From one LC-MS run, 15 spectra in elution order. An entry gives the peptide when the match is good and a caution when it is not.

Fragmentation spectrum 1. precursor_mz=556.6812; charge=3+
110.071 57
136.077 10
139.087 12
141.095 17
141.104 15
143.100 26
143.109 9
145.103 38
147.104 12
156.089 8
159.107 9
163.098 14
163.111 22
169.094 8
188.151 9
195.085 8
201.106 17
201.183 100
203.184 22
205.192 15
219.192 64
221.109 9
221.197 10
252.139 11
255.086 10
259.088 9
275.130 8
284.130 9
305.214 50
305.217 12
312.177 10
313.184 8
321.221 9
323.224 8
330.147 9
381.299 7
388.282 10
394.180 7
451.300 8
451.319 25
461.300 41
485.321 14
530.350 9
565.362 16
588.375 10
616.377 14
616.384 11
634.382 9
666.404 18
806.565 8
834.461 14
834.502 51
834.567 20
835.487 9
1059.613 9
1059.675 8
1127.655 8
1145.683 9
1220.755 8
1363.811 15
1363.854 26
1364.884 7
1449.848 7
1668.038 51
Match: [+304.2054]-PK[+304.2054]PATNK[+304.2054] - 0.85
Modified residues: an iTRAQ 8-plex tag on the N-terminus, an iTRAQ 8-plex tag on K2 and an iTRAQ 8-plex tag on K7
Residues the ladder does not order: P1-K2, P3-A4
Ion assignments:
ion	m/z
y1	451.32
y2	565.36
y3	666.40
y5	834.50
b2	834.57
a2	806.57
cleaved tag	305.21

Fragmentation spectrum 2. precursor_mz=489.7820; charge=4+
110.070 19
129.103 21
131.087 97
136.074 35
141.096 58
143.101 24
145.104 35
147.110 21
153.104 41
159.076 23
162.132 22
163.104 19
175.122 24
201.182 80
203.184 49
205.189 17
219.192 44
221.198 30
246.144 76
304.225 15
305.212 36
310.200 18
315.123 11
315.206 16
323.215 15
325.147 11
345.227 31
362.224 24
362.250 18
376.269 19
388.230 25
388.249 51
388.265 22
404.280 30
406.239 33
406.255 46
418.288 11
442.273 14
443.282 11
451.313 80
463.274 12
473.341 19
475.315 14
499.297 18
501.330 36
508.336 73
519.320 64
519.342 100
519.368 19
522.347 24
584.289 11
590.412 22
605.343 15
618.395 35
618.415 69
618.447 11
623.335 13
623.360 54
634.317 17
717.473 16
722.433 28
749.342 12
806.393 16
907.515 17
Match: [+304.2054]-TIVVSSSAGQVN[+0.9840]GK[+304.2054] - 0.98
Modified residues: an iTRAQ 8-plex tag on the N-terminus, deamidation on N12 and an iTRAQ 8-plex tag on K14
Residues the ladder does not order: S5-A8, G9-Q10
Ion assignments:
ion	m/z
y1	451.31
y2	508.34
y3	623.36
y4	722.43
y6	907.52
b1	406.26
b2	519.34
b3	618.42
b4	717.47
y3-18	605.34
b2-18	501.33
a3	590.41
cleaved tag	305.21

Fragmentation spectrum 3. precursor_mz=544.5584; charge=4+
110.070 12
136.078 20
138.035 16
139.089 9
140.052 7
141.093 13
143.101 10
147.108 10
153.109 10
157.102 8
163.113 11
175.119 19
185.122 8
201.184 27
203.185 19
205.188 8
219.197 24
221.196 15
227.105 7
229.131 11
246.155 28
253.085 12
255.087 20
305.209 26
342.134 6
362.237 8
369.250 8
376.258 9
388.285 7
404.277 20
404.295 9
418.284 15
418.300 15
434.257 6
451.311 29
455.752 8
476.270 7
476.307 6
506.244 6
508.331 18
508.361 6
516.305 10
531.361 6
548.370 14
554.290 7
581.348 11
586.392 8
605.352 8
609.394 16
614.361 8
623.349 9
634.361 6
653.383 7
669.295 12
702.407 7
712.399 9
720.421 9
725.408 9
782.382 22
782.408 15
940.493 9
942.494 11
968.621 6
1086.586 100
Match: [+304.2054]-GNSAK[+304.2054]PEDLHDIIR with an M+2 precursor - 0.85
Modified residues: an iTRAQ 8-plex tag on the N-terminus and an iTRAQ 8-plex tag on K5
Residues the ladder does not order: S3-A4, P6-L9, D11-I13
Ion assignments:
ion	m/z
y1	175.12
y4	516.31
y5	653.38
y9^2	554.29
b1	362.24
b2	476.27
b4	634.36
H immonium	110.07
cleaved tag	305.21

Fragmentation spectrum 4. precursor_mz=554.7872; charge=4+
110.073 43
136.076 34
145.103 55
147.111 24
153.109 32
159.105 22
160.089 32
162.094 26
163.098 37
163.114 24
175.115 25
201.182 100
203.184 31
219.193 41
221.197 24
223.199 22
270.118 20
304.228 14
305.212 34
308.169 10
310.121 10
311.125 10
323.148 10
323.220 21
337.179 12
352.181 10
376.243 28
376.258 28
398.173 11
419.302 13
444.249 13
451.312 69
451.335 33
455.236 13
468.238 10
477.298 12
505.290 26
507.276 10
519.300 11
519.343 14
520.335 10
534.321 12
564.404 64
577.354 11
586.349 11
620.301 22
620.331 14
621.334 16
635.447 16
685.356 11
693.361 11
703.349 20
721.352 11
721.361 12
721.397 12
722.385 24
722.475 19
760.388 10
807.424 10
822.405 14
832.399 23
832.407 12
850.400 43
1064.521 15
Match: [+304.2054]-AEDTEVDTAEQSAIK[+304.2054] with an M+1 precursor - 0.95
Modified residues: an iTRAQ 8-plex tag on the N-terminus and an iTRAQ 8-plex tag on K15
Residues the ladder does not order: V6-D7, T8-Q11
Ion assignments:
ion	m/z
y1	451.31
y2	564.40
y3	635.45
y4	722.48
b1	376.24
b2	505.29
b3	620.33
b4	721.36
b5	850.40
b7	1064.52
b4-18	703.35
b5-18	832.40
a2	477.30
a5	822.41
cleaved tag	305.21
b3 isotope	621.33

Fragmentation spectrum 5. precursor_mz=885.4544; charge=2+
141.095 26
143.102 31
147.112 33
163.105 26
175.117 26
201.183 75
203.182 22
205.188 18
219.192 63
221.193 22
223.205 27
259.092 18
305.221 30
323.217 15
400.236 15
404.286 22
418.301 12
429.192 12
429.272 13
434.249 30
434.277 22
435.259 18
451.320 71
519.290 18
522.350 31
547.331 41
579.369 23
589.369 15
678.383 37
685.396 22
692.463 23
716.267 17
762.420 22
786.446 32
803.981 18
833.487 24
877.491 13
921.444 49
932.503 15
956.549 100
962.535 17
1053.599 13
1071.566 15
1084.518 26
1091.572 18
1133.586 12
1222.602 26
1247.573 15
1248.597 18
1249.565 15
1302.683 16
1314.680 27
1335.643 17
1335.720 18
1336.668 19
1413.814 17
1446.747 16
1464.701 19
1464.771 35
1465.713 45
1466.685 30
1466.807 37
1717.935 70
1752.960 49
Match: [+304.2054]-EIMENYYAK[+304.2054] with an M+1 precursor - 0.99
Modified residues: an iTRAQ 8-plex tag on the N-terminus and an iTRAQ 8-plex tag on K9
Residues the ladder does not order: none
Ion assignments:
ion	m/z
y1	451.32
y2	522.35
y3	685.40
y5	962.54
y6	1091.57
y7	1222.60
y8	1335.72
b1	434.25
b2	547.33
b3	678.38
b5	921.44
b6	1084.52
b7	1247.57
y1-17	434.28
b1 isotope	435.26
b7 isotope	1248.60

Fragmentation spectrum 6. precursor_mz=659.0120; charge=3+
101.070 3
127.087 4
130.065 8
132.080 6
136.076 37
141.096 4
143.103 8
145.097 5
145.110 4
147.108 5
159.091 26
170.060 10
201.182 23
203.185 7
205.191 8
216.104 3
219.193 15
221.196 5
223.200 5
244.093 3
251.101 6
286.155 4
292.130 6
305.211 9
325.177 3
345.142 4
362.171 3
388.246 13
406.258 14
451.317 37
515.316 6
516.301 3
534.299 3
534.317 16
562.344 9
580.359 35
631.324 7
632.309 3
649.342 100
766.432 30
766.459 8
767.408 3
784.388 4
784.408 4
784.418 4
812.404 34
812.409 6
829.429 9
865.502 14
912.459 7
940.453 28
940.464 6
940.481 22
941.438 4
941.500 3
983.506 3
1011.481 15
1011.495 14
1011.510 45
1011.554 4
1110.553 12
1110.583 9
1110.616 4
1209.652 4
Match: [+304.2054]-TQDYQAVVWEK[+304.2054] - 0.90
Modified residues: an iTRAQ 8-plex tag on the N-terminus and an iTRAQ 8-plex tag on K11
Residues the ladder does not order: none
Ion assignments:
ion	m/z
y1	451.32
y2	580.36
y3	766.43
y4	865.50
b1	406.26
b2	534.32
b3	649.34
b4	812.41
b5	940.46
b6	1011.51
b7	1110.58
b8	1209.65
y2-18	562.34
b2-18	516.30
b3-18	631.32
b3-17	632.31
a4	784.41
a5	912.46
a6	983.51
internal QD	244.09
internal VW	286.16
internal YQ	292.13
Q immonium	101.07
Y immonium	136.08
W immonium	159.09
cleaved tag	305.21

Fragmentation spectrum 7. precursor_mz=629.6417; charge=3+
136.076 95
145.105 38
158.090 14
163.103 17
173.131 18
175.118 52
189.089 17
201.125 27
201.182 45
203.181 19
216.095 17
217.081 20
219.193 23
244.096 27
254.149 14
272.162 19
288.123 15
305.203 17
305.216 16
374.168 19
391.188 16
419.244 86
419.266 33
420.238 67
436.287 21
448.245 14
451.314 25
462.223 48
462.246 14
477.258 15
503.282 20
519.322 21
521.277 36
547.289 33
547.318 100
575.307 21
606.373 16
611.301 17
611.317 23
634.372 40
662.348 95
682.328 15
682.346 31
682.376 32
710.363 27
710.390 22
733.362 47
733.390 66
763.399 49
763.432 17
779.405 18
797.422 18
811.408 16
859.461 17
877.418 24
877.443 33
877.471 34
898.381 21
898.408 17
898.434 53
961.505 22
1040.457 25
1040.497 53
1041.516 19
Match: [+304.2054]-NQYSQDLASLASER with an M+1 precursor - 0.98
Modified residues: an iTRAQ 8-plex tag on the N-terminus
Residues the ladder does not order: S12-E13
Ion assignments:
ion	m/z
y1	175.12
y3	391.19
y4	462.22
y5	575.31
y6	662.35
y7	733.39
y9	961.51
b1	419.27
b2	547.32
b3	710.39
b4	797.42
b6	1040.50
y1-17	158.09
y3-17	374.17
b4-18	779.41
a2	519.32
a3	682.38
internal LAS-18	254.15
internal LAS	272.16
internal ASE	288.12
Y immonium	136.08
cleaved tag	305.22
b6 isotope	1041.52

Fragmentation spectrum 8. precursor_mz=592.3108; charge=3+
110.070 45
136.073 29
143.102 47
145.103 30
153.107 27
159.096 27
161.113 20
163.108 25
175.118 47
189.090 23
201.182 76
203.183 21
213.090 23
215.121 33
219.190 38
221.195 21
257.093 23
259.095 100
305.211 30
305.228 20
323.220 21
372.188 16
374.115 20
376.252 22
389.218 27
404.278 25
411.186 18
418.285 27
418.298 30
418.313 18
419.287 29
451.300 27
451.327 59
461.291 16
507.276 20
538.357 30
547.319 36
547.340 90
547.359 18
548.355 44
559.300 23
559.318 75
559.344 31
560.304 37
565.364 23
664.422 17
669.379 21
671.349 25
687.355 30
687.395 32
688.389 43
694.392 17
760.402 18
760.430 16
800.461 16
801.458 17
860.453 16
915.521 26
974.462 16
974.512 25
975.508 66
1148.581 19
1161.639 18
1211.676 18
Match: [+304.2054]-IEPDTN[+0.9840]LQGLVDR - 0.55; or [+304.2054]-IEPDTNLQ[+0.9840]GLVDR - 0.20; or [+304.2054]-IEPDTNLQGLVDR with an M+1 precursor - 0.15
Ion assignments under the best match:
ion	m/z
y1	175.12
y3	389.22
y5	559.32
y6	687.40
y7	800.46
y8	915.52
b1	418.30
b2	547.34
b5	860.45
b6	975.51
y3-17	372.19
y6-18	669.38
cleaved tag	305.21
y7 isotope	801.46

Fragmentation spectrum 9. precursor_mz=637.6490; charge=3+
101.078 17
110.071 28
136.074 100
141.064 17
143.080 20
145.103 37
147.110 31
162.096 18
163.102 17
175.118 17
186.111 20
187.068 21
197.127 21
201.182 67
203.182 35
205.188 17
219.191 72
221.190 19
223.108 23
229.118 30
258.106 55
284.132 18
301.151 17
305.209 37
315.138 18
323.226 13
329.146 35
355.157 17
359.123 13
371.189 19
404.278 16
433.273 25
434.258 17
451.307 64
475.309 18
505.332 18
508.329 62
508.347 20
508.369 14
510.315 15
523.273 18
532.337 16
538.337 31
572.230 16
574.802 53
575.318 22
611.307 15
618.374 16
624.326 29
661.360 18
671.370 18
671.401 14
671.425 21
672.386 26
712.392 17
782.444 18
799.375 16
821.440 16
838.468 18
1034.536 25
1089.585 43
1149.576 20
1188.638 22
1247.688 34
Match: AADAAGDLLDAAGQYGK[+304.2054] - 0.90
Modified residues: an iTRAQ 8-plex tag on K17
Residues the ladder does not order: A5-D7, L8-Q14
Ion assignments:
ion	m/z
y1	451.31
y2	508.35
y3	671.40
b2	143.08
b3	258.11
b4	329.15
b7	572.23
y4-17	782.44
y10-18^2	661.36
a4	301.15
internal LDAA	371.19
Y immonium	136.07
cleaved tag	305.21

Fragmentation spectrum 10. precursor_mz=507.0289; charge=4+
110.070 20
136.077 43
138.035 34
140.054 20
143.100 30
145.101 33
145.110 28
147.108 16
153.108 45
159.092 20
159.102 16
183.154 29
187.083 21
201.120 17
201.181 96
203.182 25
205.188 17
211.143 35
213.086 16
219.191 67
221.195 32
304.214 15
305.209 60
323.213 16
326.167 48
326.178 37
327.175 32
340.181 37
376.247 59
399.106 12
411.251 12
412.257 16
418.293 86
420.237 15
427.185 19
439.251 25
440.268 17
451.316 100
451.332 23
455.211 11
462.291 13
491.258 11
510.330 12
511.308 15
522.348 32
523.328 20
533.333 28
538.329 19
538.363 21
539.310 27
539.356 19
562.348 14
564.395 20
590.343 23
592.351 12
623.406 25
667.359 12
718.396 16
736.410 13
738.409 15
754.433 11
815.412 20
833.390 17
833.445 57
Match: [+304.2054]-LN[+0.9840]GQDPLEVMTAK[+304.2054] - 0.98
Modified residues: an iTRAQ 8-plex tag on the N-terminus, deamidation on N2 and an iTRAQ 8-plex tag on K13
Residues the ladder does not order: P6-V9
Ion assignments:
ion	m/z
y1	451.32
y2	522.35
y3	623.41
y4	754.43
b1	418.29
b2	533.33
b3	590.34
b4	718.40
b5	833.45
y4-18	736.41
y7-18^2	539.31
y11-17^2	738.41
b5-18	815.41
a3	562.35
internal DPL	326.17
internal PLE	340.18
internal PLEV	439.25
internal DPLE	455.21
cleaved tag	305.21

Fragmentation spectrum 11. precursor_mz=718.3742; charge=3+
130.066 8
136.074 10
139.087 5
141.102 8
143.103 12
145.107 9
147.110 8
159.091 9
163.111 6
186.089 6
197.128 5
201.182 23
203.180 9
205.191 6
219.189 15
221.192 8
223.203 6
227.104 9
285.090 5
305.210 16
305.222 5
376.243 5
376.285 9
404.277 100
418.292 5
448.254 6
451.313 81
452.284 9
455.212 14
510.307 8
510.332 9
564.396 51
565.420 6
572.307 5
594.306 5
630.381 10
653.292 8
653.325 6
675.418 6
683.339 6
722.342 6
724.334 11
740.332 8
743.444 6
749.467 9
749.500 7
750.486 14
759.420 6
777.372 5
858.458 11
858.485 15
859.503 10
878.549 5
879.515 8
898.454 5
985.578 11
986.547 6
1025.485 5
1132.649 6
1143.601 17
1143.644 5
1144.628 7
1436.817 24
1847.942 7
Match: [+304.2054]-VPELDLDGMEGQ[+0.9840]IK[+304.2054] - 0.55; or [+304.2054]-VPELDLDGMEGQIK[+304.2054] with an M+1 precursor - 0.40
Deamidation and a 13C precursor both add about 1 Da.
Ion assignments under the best match:
ion	m/z
y1	451.31
y2	564.40
y4	750.49
y5	879.52
b1	404.28
b3	630.38
b4	743.44
b5	858.49
b8	1143.60
y3-18	675.42
a1	376.29
internal PE	227.10
internal PELD	455.21
cleaved tag	305.21
b5 isotope	859.50

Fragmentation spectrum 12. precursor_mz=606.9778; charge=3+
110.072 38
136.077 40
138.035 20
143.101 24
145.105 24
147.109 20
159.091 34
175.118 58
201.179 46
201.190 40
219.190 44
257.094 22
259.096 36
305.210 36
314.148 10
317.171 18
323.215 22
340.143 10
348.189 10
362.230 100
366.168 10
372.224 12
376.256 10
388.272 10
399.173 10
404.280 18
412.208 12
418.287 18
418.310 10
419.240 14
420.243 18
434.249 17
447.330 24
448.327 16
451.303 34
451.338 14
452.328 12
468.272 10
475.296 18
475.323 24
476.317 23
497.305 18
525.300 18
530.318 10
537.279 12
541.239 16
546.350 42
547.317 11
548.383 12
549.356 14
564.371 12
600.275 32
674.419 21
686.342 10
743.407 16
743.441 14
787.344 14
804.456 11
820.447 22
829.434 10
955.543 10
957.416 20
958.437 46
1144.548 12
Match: [+304.2054]-GIAQSVGNWYFDR with an M+2 precursor - 0.95
Modified residues: an iTRAQ 8-plex tag on the N-terminus
Residues the ladder does not order: S5-V6, G7-W9, Y10-D12
Ion assignments:
ion	m/z
y1	175.12
y4	600.28
y7	957.42
b1	362.23
b2	475.32
b3	546.35
b4	674.42
b5-18	743.44
a2	447.33
Y immonium	136.08
W immonium	159.09
cleaved tag	305.21

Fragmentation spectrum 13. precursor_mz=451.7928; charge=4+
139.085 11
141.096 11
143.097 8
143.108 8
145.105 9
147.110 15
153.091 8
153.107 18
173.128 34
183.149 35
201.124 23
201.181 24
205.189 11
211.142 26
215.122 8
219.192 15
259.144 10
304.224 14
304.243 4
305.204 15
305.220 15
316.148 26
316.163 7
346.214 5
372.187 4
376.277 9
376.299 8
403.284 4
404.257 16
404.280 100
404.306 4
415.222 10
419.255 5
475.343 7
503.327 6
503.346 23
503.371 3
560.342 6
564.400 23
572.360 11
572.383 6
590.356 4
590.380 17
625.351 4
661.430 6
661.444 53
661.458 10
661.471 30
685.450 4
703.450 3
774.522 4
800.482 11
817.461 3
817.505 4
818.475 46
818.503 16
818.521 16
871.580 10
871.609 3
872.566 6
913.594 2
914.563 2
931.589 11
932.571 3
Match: [+304.2054]-VVSLDIPLPLK[+304.2054] with an M+2 precursor - 0.99
Modified residues: an iTRAQ 8-plex tag on the N-terminus and an iTRAQ 8-plex tag on K11
Residues the ladder does not order: L10-K11
Ion assignments:
ion	m/z
y2	564.40
y3	661.46
y4	774.52
y5	871.58
b1	404.28
b2	503.35
b3	590.38
b4	703.45
b5	818.50
b6	931.59
b3-18	572.36
b4-18	685.45
b5-18	800.48
b6-18	913.59
a1	376.28
a2	475.34
internal SLD	316.15
internal VSLD	415.22

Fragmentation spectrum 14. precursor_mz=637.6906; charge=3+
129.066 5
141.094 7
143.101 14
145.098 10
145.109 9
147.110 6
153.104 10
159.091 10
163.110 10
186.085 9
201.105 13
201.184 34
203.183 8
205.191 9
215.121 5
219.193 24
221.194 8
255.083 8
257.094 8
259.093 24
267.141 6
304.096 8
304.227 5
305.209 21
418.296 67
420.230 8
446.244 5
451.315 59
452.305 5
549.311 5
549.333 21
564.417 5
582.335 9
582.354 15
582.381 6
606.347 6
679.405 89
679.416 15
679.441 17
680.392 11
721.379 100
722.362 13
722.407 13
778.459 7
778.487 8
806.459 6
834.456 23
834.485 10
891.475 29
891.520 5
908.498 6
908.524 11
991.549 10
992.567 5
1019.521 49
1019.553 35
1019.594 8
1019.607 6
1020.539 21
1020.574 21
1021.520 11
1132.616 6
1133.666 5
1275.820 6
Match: [+304.2054]-LMGDLGQIVPMK[+304.2054] with an M+1 precursor - 0.90
Modified residues: an iTRAQ 8-plex tag on the N-terminus and an iTRAQ 8-plex tag on K12
Residues the ladder does not order: none
Ion assignments:
ion	m/z
y1	451.32
y2	582.35
y3	679.42
y4	778.49
y6	1019.61
b1	418.30
b2	549.33
b3	606.35
b4	721.38
b5	834.46
b6	891.48
b7	1019.55
b8	1132.62
a5	806.46
a7	991.55
internal MGD	304.10
cleaved tag	305.21
a7 isotope	992.57

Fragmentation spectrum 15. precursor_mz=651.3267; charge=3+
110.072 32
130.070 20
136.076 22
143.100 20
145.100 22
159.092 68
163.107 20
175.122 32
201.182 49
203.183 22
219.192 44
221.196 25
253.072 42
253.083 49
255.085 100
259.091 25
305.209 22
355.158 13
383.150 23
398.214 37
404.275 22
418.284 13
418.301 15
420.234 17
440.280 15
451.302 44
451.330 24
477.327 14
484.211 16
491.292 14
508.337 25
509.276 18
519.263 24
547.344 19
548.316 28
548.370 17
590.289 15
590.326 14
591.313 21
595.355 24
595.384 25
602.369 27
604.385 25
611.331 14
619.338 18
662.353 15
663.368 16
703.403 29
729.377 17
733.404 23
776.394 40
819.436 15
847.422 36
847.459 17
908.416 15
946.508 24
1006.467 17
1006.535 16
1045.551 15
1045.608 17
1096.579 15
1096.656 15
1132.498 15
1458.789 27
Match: [+304.2054]-IEN[+0.9840]AGGVVMWAGTWR - 0.98
Modified residues: an iTRAQ 8-plex tag on the N-terminus and deamidation on N3
Residues the ladder does not order: G12-W14
Ion assignments:
ion	m/z
y1	175.12
y4	519.26
y5	590.29
y6	776.39
y8	1006.47
b1	418.30
b2	547.34
b3	662.35
b4	733.40
b6	847.46
b7	946.51
b8	1045.61
W immonium	159.09
cleaved tag	305.21

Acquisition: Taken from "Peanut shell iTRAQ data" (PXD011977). Biological source: Arachis hypogaea. Enzyme: trypsin. Instrument for these spectra: TripleTOF 5600.